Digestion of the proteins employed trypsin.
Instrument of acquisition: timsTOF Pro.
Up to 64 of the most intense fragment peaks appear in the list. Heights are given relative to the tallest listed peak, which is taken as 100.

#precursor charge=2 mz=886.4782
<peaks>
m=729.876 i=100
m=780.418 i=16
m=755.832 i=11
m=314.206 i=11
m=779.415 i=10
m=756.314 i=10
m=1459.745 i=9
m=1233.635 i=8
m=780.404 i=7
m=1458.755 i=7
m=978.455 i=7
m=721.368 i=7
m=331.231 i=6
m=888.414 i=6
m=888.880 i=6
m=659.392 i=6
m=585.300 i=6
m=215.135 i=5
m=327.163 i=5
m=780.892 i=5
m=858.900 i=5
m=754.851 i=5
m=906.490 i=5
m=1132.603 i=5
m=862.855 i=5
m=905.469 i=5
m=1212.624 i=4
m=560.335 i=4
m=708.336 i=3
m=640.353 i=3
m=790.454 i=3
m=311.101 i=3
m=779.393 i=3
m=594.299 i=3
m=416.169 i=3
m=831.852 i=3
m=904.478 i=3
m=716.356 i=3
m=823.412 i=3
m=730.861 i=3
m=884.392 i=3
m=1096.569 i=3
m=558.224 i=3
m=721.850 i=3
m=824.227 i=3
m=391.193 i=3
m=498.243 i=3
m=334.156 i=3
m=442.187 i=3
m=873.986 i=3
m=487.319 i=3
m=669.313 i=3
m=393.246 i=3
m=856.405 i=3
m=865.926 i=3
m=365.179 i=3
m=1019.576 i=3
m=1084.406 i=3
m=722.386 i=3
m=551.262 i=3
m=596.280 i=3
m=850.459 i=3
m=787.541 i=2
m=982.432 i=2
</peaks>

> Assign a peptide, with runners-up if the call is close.
TIVPQTDLNMVTQLAK [99%]

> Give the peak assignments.
729.876 y13²⁺ | 314.206 b3 | 779.415 y14²⁺ | 1233.635 y11 | 1458.755 y13 | 721.368 y13-NH3²⁺ | 331.231 y3 | 659.392 y6 | 215.135 b2 | 327.163 int. PQT | 1132.603 y10 | 1212.624 b11 | 560.335 y5 | 640.353 b6 | 790.454 y7 | 904.478 y8 | 442.187 int. PQTD | 669.313 int. PQTDLN | 393.246 b4-H2O | 850.459 b8-H2O

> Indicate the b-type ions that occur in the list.
b2, b3, b6 and b11.